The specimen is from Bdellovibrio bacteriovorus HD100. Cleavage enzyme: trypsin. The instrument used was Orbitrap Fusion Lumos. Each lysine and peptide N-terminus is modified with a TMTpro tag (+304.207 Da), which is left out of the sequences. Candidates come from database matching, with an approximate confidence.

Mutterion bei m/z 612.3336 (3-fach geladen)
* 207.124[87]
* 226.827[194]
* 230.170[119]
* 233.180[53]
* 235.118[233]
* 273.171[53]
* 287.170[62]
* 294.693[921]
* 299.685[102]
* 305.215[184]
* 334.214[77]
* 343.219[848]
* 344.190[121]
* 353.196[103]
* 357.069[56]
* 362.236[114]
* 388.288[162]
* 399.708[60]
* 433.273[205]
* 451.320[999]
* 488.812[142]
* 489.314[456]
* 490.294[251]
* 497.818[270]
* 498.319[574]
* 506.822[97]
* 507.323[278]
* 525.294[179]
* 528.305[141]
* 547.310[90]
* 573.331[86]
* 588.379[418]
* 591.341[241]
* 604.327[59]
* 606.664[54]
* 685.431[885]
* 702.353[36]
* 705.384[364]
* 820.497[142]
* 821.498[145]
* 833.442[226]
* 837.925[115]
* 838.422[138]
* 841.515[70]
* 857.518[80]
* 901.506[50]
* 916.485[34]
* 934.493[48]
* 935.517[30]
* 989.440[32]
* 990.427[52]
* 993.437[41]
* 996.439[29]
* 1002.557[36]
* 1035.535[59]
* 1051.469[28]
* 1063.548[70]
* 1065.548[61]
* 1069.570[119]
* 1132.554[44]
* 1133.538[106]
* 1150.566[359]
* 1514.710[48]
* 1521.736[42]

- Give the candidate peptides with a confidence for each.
  GAGTNQTTDPHK (prob. 0.99)

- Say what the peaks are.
  207.124 = internal PH-28, 235.118 = internal PH, 294.693 = y2^2, 305.215 = cleaved tag, 343.219 = y3^2, 362.236 = b1, 433.273 = b2, 451.320 = y1, 490.294 = b3, 573.331 = b4-18, 588.379 = y2, 591.341 = b4, 606.664 = prec-17^3, 685.431 = y3, 705.384 = b5, 833.442 = b6, 901.506 = y5, 916.485 = b7-18, 934.493 = b7, 1002.557 = y6, 1035.535 = b8, 1132.554 = b9-18, 1133.538 = b9-17, 1150.566 = b9

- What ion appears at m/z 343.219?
  Peak m/z 343.219 -> y3^2: the last 3 residues (PHK), charge 2+.

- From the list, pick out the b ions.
  b1, b2, b3, b4, b5, b6, b7, b8 and b9.

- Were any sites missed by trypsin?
  No missed cleavages.

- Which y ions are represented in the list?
  y1, y2, y3, y5 and y6.